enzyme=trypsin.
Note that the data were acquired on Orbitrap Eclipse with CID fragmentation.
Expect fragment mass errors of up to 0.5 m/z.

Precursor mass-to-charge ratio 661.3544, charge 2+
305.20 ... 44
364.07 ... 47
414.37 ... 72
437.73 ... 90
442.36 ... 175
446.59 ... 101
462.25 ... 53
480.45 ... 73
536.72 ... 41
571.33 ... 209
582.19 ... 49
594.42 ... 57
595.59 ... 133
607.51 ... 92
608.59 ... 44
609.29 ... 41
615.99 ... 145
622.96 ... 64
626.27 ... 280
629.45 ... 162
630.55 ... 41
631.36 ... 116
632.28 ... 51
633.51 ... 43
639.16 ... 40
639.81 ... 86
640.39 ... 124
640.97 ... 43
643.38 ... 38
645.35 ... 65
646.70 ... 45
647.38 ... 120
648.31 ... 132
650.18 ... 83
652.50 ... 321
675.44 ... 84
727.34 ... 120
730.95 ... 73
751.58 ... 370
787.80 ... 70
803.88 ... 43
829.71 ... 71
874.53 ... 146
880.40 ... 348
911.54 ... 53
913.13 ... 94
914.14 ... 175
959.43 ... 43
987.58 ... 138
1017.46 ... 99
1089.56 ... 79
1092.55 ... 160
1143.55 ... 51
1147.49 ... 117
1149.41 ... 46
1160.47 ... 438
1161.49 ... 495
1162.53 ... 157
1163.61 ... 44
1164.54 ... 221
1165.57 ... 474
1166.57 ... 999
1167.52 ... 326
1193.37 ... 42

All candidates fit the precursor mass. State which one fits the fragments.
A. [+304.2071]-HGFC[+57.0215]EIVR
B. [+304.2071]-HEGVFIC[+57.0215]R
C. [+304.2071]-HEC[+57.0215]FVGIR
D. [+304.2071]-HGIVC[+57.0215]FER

B fits best.

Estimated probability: 0.99
Labelled peaks: a1+ (414.37), b5++ (437.73), b1+ (442.36), b2+ (571.33), prec-H2O++ (652.50), b4+ (727.34), y6+ (751.58), b5+ (874.53), y7+ (880.40), b6+ (987.58), b7+ (1147.49)